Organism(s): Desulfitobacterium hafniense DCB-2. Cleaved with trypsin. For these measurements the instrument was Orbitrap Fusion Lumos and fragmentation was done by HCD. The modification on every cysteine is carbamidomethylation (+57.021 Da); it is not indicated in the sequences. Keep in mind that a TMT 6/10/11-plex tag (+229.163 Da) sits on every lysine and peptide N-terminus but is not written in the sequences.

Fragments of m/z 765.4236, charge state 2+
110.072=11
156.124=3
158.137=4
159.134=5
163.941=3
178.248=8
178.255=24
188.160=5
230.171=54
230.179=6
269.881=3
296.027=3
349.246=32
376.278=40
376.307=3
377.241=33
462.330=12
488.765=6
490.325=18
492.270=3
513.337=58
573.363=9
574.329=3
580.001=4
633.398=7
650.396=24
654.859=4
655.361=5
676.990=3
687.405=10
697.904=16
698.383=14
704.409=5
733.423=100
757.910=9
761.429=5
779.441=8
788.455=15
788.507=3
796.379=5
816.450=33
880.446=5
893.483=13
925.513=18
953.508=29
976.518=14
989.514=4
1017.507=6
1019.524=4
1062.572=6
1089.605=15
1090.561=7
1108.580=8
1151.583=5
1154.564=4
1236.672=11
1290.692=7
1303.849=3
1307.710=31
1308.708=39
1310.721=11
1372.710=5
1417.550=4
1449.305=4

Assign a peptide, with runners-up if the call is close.
FLM(+15.99)NEHHK
Match probability: 99%

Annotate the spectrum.
376.278 → y1
513.337 → y2
650.396 → y3
779.441 → y4
893.483 → y5
377.241 → b1
490.325 → b2
880.446 → b5
1017.507 → b6
1154.564 → b7
761.429 → y4-H2O
976.518 → y6-CH4SO
1089.605 → y7-CH4SO
573.363 → b3-CH4SO
687.405 → b4-CH4SO
816.450 → b5-CH4SO
953.508 → b6-CH4SO
349.246 → a1
462.330 → a2
989.514 → a6
733.423 → p-CH4SO++
110.072 → imm H
230.171 → cleaved tag